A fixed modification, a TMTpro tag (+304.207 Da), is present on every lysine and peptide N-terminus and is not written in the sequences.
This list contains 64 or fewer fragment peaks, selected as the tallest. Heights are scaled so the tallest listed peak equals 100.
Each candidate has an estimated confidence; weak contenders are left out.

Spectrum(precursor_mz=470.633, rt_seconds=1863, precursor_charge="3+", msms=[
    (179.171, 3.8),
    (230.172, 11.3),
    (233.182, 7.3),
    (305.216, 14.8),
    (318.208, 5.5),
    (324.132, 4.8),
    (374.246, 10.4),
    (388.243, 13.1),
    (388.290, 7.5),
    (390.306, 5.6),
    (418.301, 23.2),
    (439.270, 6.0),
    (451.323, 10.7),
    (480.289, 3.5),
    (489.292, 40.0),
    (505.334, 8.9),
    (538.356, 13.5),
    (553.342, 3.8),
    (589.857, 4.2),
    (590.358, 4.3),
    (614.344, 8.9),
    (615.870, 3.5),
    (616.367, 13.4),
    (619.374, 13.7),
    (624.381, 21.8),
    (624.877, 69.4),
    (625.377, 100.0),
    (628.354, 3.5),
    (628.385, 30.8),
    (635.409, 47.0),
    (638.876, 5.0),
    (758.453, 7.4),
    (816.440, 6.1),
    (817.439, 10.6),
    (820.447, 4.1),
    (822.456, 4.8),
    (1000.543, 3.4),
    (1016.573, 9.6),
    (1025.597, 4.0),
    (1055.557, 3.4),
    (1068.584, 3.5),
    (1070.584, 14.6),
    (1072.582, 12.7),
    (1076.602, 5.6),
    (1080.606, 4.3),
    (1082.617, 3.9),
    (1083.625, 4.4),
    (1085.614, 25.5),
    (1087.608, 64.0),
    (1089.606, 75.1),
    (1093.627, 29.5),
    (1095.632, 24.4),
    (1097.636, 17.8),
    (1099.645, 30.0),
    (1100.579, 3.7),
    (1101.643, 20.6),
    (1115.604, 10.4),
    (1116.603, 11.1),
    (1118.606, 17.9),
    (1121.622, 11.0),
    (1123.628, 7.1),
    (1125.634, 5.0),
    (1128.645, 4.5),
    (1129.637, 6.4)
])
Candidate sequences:
1. LSNRPSK 0.98
Modifications: only the fixed ones | Molecular formula: C49[13C]14H110N14[15N]4O17 | Calculated mass: 1408.8647 Da | Explained intensity: 17% | Bonds covered: 6 of 6 | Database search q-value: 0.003
Assignments: 635.409 [y3] | 418.301 [b1] | 305.216 [cleaved tag] | 619.374 [b3] | 538.356 [y2] | 388.243 [b4²⁺] | 451.323 [y1] | 505.334 [b2] | 758.453 [b4-NH3] | 390.306 [a1] | 318.208 [y3²⁺] | 480.289 [b6²⁺]

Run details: Organism of origin: Mus musculus. Sample details: run type: fraction series; material: hippocampus; fraction: 7. For digestion, trypsin was used. The peptide ions were fragmented by HCD; the mass spectrometer was Orbitrap Exploris 480.